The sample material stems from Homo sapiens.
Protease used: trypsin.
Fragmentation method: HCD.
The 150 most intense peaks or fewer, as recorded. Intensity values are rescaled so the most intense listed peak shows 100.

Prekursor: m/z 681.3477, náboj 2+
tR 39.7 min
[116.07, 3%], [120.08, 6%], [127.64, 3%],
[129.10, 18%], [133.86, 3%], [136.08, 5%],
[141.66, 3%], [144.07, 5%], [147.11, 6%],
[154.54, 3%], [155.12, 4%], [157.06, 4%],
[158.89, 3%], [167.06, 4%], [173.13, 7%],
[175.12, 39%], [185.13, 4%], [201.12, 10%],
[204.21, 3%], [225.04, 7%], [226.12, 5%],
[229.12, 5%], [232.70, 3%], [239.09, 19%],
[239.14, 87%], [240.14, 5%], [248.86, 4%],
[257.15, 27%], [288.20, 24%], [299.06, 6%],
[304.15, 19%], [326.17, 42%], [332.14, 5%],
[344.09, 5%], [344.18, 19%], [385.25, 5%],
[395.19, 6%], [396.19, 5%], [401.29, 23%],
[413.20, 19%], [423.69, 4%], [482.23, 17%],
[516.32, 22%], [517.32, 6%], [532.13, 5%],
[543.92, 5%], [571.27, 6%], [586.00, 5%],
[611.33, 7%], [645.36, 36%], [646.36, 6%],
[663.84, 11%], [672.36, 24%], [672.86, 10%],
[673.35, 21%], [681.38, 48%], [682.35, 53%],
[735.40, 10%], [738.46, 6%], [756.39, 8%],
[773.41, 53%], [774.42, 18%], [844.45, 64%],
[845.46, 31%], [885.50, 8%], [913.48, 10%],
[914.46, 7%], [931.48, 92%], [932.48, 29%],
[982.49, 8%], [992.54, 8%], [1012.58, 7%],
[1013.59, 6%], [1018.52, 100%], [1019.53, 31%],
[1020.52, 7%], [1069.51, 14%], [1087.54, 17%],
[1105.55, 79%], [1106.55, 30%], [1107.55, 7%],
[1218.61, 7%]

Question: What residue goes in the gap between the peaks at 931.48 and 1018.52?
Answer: A difference of 87.04 is observed; it matches serine (S), residue mass 87.03.

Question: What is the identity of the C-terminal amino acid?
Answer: It is arginine (R).

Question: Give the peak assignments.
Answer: y1 +R = 175.12, y2 +I = 288.20, y3 +I = 401.29, y4 +D = 516.32, y5 +E = 645.36, y6 +Q = 773.41, y7 +A = 844.45, y8 +S = 931.48, y9 +S = 1018.52, y10 +S = 1105.55, b1 +[+42.0106]-T = 144.07, b2 +L = 257.15, b3 +S = 344.18, y6-NH3 = 756.39, y8-H2O = 913.48, y8-NH3 = 914.46, y10-H2O = 1087.54, b2-H2O = 239.14, b3-H2O = 326.17, b4-H2O = 413.20, b6-H2O = 571.27, a1 = 116.07, internal-LS-CO = 173.13, internal-LS = 201.12, internal-DI = 229.12, b2-H2O 13C = 240.14, y4 13C = 517.32, y5 13C = 646.36, y6 13C = 774.42, y7 13C = 845.46, y8 13C = 932.48, y9 13C = 1019.53, y9 13C2 = 1020.52, y10 13C = 1106.55, y10 13C2 = 1107.55

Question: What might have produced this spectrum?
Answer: [+42.0106]-TLSSSAQEDIIR 99%

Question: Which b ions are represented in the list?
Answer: b1, b2 and b3.